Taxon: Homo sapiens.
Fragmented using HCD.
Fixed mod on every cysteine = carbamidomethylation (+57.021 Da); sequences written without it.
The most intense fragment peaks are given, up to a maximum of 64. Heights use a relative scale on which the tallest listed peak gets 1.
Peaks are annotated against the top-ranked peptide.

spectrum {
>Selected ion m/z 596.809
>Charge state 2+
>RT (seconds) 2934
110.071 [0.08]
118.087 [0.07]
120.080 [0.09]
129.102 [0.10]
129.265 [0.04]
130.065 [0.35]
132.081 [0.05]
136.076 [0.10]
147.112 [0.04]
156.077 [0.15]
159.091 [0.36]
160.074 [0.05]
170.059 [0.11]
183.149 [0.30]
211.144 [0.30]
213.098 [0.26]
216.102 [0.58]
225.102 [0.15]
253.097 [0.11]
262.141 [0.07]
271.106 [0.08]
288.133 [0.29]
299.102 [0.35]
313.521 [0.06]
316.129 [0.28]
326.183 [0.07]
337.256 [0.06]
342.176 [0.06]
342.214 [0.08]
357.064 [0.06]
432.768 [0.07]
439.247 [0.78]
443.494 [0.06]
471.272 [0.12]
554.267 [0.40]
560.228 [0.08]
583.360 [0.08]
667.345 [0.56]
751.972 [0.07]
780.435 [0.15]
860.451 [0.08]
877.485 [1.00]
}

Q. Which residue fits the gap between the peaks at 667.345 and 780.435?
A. The interval measures 113.090 and matches leucine or isoleucine (L/I), residue mass 113.084.

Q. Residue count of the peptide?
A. Peptide length = 10 residues.

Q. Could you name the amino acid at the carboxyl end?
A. Residue: histidine (H).

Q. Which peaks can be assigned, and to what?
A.
156.077,y1 +H
213.098,y2 +G
326.183,y3 +L
554.267,y5 +NN
667.345,y6 +L
780.435,y7 +L
877.485,y8 +P
439.247,y8^2+
316.129,b2 +WE
288.133,a2
183.149,internal PL-CO
211.144,internal PL
342.176,internal LNN
110.071,H immonium
159.091,W immonium

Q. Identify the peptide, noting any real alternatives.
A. WEPLLNNLGH 0.99

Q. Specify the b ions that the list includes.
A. b2.

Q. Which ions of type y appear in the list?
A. y1, y2, y3, y5, y6, y7 and y8.